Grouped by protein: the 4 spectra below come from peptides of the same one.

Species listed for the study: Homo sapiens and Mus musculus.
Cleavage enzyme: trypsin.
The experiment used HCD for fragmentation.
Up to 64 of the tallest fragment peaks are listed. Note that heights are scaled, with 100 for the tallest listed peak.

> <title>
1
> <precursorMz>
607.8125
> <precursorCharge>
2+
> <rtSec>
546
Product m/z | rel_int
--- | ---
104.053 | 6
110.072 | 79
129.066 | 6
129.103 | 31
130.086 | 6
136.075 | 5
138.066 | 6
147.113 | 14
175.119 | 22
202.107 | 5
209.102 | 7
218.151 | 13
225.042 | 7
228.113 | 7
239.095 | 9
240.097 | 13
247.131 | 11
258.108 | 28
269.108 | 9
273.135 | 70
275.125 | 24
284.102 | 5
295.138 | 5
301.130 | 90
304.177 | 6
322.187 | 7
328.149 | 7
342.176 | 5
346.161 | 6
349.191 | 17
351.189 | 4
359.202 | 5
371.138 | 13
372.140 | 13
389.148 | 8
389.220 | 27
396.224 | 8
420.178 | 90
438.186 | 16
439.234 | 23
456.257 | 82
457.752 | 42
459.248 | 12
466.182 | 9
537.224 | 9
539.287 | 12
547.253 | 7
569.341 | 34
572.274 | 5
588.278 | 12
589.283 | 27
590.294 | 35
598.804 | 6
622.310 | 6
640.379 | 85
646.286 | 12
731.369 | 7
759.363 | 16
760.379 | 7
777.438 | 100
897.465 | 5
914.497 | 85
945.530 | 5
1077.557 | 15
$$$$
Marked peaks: {"immonium H": 110.072, "immonium Y": 136.075, "y_1": 175.119, "HA internal": 209.102, "HH-CO internal": 247.131, "a_2": 273.135, "HH internal": 275.125, "b_2": 301.130, "HAL internal": 322.187, "y_3-NH3": 342.176, "HHA internal": 346.161, "y_3": 359.202, "y_7 2+": 389.220, "b_3-H2O": 420.178, "b_3": 438.186, "y_4-NH3": 439.234, "y_4": 456.257, "y_8 2+": 457.752, "HHAL internal": 459.248, "y_9 2+": 539.287, "y_5": 569.341, "parent-H2O 2+": 598.804, "y_6": 640.379, "b_5": 646.286, "b_6": 759.363, "y_7": 777.438, "y_8-NH3": 897.465, "y_8": 914.497, "y_9": 1077.557}
Peptide: HYHHALPPSR - 0.99

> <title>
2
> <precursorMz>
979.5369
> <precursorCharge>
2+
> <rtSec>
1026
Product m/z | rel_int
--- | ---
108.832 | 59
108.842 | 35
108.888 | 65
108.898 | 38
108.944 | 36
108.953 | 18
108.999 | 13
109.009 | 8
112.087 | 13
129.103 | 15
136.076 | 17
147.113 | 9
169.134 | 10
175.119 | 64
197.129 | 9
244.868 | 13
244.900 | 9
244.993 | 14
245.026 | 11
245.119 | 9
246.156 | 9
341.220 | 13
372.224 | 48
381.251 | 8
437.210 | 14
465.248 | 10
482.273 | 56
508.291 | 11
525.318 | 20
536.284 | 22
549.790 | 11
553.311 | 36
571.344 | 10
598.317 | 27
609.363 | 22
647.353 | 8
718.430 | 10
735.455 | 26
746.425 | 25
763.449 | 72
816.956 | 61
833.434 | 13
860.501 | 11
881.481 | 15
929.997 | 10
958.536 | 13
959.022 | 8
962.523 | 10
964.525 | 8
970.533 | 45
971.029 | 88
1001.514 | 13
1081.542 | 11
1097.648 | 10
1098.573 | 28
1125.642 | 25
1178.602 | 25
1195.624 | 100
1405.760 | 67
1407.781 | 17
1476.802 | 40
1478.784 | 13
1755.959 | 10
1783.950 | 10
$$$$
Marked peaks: {"immonium R-NH3": 112.087, "a_2": 169.134, "y_1": 175.119, "b_2": 197.129, "y_2": 246.156, "b_4-NH3": 465.248, "b_4": 482.273, "a_5": 525.318, "b_5-NH3": 536.284, "y_10 2+": 549.790, "b_5": 553.311, "y_11 2+": 598.317, "a_7": 735.455, "b_7-NH3": 746.425, "b_7": 763.449, "y_15 2+": 816.956, "y_7": 833.434, "b_8": 860.501, "y_16 2+": 881.481, "y_17 2+": 929.997, "parent-H2O 2+": 970.533, "parent-NH3 2+": 971.029, "y_9": 1001.514, "y_10-NH3": 1081.542, "a_11": 1097.648, "y_10": 1098.573, "b_11": 1125.642, "y_11-NH3": 1178.602, "y_11": 1195.624, "y_13": 1405.760, "y_14": 1476.802, "a_17": 1755.959, "b_17": 1783.950}
Peptide: VPERAPLPPPAPSQFQAR - 0.99

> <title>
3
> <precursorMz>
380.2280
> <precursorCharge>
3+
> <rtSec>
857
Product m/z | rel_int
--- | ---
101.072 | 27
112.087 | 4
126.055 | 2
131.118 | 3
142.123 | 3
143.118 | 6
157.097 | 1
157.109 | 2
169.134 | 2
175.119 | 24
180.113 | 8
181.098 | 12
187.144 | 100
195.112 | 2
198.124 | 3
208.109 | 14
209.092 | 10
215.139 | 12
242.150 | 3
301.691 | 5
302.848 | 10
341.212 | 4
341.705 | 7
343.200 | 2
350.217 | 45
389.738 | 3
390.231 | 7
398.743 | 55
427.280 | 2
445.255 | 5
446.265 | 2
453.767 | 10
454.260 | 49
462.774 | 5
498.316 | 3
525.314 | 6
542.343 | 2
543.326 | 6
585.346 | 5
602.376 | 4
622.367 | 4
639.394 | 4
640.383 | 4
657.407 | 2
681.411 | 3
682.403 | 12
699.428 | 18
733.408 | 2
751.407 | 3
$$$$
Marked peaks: {"immonium Q": 101.072, "immonium R-NH3": 112.087, "y_1-H2O": 157.109, "y_1": 175.119, "a_2": 187.144, "PP internal": 195.112, "b_2": 215.139, "LQ internal": 242.150, "y_5 2+": 301.691, "y_6-H2O 2+": 341.212, "y_6-NH3 2+": 341.705, "b_3": 343.200, "y_6 2+": 350.217, "y_7-H2O 2+": 389.738, "y_7-NH3 2+": 390.231, "y_7 2+": 398.743, "y_3-NH3": 427.280, "y_8-H2O 2+": 453.767, "y_8-NH3 2+": 454.260, "y_8 2+": 462.774, "y_4-NH3": 498.316, "PSALR internal": 525.314, "y_5-NH3": 585.346, "y_5": 602.376, "PPSALR internal": 622.367, "y_6-H2O": 681.411, "y_6-NH3": 682.403, "y_6": 699.428}
Peptide: TLQPPSALRR - 0.99

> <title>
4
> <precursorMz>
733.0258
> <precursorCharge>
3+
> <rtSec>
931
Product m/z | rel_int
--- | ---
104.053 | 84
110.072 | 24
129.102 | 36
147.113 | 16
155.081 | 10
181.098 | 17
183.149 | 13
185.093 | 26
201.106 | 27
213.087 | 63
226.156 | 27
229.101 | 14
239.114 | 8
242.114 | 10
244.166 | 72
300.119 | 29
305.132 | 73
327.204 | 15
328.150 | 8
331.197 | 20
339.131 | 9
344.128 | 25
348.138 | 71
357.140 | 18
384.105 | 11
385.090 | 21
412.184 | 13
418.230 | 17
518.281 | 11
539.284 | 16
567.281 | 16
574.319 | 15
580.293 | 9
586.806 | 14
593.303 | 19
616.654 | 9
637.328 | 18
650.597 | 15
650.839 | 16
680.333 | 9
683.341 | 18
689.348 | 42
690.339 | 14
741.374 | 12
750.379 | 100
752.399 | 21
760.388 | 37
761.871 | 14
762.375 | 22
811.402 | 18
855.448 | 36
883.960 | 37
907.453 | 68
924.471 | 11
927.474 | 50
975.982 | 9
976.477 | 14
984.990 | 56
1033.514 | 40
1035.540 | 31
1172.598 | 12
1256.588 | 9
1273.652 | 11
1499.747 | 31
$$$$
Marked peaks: {"immonium M": 104.053, "immonium H": 110.072, "y_1-H2O": 129.102, "y_1": 147.113, "GP internal": 155.081, "SP internal": 185.093, "a_2": 201.106, "PD internal": 213.087, "y_2-H2O": 226.156, "b_2": 229.101, "TH internal": 239.114, "SGP internal": 242.114, "y_2": 244.166, "PDS internal": 300.119, "PET internal": 328.150, "y_3": 331.197, "b_3": 344.128, "PDSG internal": 357.140, "y_4": 418.230, "y_10 2+": 518.281, "PDSGPL internal": 567.281, "y_6": 574.319, "y_11 2+": 586.806, "PETHK internal": 593.303, "y_12 2+": 637.328, "y_20 3+": 689.348, "y_14-H2O 2+": 741.374, "y_14 2+": 750.379, "y_8": 760.388, "y_16 2+": 855.448, "y_17 2+": 883.960, "y_9": 907.453, "y_18 2+": 927.474, "y_19-H2O 2+": 975.982, "y_19-NH3 2+": 976.477, "y_19 2+": 984.990, "y_20 2+": 1033.514, "y_10": 1035.540, "y_11": 1172.598, "y_12": 1273.652, "y_14": 1499.747}
Peptide: MPDSGPLPETHKFGEGVSSPK - 0.99

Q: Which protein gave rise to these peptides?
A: Neurosecretory protein VGF (VGF, O15240, Homo sapiens).

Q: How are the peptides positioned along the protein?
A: VPERAPLPPPAPSQFQAR (217-234), MPDSGPLPETHKFGEGVSSPK (235-255), TLQPPSALRR (554-563), HYHHALPPSR (565-574).

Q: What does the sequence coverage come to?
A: Of 615 residues, they cover 59 (10%).